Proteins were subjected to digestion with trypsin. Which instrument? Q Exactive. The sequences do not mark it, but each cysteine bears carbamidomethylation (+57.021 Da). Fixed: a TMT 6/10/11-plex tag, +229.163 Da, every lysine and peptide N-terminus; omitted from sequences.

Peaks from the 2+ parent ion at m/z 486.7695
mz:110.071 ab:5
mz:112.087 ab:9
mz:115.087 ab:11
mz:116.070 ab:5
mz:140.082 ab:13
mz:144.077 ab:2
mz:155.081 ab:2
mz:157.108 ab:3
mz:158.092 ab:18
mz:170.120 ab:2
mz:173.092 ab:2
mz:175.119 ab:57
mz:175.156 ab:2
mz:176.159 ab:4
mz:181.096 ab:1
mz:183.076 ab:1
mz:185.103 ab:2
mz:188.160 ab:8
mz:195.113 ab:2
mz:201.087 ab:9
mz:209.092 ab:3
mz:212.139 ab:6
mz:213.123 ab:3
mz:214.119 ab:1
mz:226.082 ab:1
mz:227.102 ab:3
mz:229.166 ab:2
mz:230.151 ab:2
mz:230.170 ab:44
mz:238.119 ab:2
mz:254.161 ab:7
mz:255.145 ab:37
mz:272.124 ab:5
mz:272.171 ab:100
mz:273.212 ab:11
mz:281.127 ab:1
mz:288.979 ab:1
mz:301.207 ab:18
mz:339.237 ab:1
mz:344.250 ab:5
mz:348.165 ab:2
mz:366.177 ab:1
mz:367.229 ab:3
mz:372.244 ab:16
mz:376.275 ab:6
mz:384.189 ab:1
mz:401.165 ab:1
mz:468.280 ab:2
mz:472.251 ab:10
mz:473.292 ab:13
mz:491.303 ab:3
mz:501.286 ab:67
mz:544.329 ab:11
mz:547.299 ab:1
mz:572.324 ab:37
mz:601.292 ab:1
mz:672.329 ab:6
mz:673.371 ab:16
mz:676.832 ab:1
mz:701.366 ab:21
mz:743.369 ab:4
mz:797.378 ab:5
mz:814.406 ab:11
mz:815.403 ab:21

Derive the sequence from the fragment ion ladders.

Precursor record: m/z 486.7695 | charge 2+ | neutral mass 971.524 Da.

y series read C-terminus first; origin at water plus a proton (19.018):
y1 175.119: +156.101 = R
y2 272.171: +97.052 = P
y4 472.251: +200.080 = a gap that could be A + E
y5 601.292: +129.041 = E
y6 672.329: +71.037 = A
Remaining mass between the last y ion and MH+: 300.20 = A with the terminal +229.16

b series, read from the N-terminus, beginning at a proton (1.007):
b1 301.207: +300.200 = A with the terminal +229.16
b2 372.244: +71.037 = A
b3 501.286: +129.042 = E
b4 572.324: +71.038 = A
b5 701.366: +129.042 = E
MH+ - H2O - last b ion: 253.16 = a gap that could be P + R

Match: AAEAEPR, calculated mass 971.524 Da.

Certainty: 0.99
Matched peaks: 272.171 is y2, 501.286 is b3, 175.119 is y1, 230.170 is cleaved tag, 572.324 is b4, 255.145 is y2-NH3, 701.366 is b5, 158.092 is y1-NH3, 301.207 is b1, 372.244 is b2, 673.371 is a5, 473.292 is a3, 273.212 is a1, 544.329 is a4, 472.251 is y4, 112.087 is imm R-NH3, 201.087 is internal AE, 254.161 is y2-H2O, 672.329 is y6, 344.250 is a2, 272.124 is internal AEA, 227.102 is internal EP, 157.108 is y1-H2O, 209.092 is internal EP-H2O, 173.092 is internal AE-CO, 601.292 is y5, 183.076 is internal AE-H2O, 384.189 is y3-NH3, 401.165 is internal AEAE